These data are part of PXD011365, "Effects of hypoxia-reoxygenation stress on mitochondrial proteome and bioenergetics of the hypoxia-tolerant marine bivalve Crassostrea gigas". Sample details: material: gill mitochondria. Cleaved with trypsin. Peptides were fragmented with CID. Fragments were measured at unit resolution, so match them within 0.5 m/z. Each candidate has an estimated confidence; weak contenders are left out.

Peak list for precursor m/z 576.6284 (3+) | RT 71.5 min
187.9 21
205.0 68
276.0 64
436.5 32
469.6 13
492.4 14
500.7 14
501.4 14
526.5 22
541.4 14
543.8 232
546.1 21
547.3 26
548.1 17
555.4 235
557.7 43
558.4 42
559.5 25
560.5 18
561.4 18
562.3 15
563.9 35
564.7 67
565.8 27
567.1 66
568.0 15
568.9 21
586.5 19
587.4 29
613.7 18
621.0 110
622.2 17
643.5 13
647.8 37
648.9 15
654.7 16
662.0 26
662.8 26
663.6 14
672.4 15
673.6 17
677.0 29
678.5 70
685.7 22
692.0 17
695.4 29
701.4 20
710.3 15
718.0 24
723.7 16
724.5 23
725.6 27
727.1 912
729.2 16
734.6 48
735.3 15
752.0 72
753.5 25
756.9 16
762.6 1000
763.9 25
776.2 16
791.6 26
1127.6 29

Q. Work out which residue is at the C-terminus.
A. Residue: lysine (K).

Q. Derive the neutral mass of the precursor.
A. The value is 1726.863 Da, the product of (m/z − 1.00728) and 3.

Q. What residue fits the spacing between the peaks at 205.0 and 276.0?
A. With a residue mass of 71.0, alanine (A) matches the gap of 71.0.

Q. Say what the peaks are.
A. 205.0 = b2 | 276.0 = b3 | 555.4 = y9-H2O²⁺ | 621.0 = y10²⁺ | 727.1 = y12²⁺ | 762.6 = y13²⁺ | 791.6 = b14²⁺ | 1127.6 = y9

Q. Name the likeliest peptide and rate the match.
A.
#1 GM[Oxidation]APDLPEDLYHLIK	very high, 98%

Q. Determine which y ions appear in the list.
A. y9, y10, y12 and y13.

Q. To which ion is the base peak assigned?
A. The signal at m/z 762.6 corresponds to y13²⁺, namely the last 13 residues (APDLPEDLYHLIK), charge 2+.

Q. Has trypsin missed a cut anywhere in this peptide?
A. No, none.